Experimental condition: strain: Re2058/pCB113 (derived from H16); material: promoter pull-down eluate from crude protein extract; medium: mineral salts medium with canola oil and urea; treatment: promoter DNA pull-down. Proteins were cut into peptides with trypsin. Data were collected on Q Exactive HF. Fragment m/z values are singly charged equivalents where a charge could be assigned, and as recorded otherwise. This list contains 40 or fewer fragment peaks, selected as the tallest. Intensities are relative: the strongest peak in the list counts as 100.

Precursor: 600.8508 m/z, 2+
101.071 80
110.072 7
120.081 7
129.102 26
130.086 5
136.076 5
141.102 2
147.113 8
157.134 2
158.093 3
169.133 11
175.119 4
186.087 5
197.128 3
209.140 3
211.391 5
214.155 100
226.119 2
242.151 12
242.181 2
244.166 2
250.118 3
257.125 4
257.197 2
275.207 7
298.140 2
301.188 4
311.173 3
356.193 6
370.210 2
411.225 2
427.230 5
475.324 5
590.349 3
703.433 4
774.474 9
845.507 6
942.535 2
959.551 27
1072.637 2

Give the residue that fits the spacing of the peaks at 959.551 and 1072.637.
The separation is 113.086, consistent with leucine or isoleucine (L/I) at residue mass 113.084.

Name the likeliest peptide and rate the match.
[Carbamidomethyl]-ALNAALDSIKK [0.85]

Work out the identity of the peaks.
101.071 is a1 | 129.102 is y1-H2O | 130.086 is y1-NH3 | 147.113 is y1 | 158.093 is int(NA-CO) | 186.087 is int(NA) | 214.155 is a2 | 242.151 is b2 | 257.125 is int(NAA) | 257.197 is y2-H2O | 275.207 is y2 | 356.193 is b3 | 370.210 is int(LNAA) | 427.230 is b4 | 475.324 is y4 | 590.349 is y5 | 703.433 is y6 | 774.474 is y7 | 845.507 is y8 | 959.551 is y9 | 1072.637 is y10

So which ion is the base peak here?
What appears at m/z 214.155 is a2, namely the first 2 residues (AL), charge 1+, minus CO.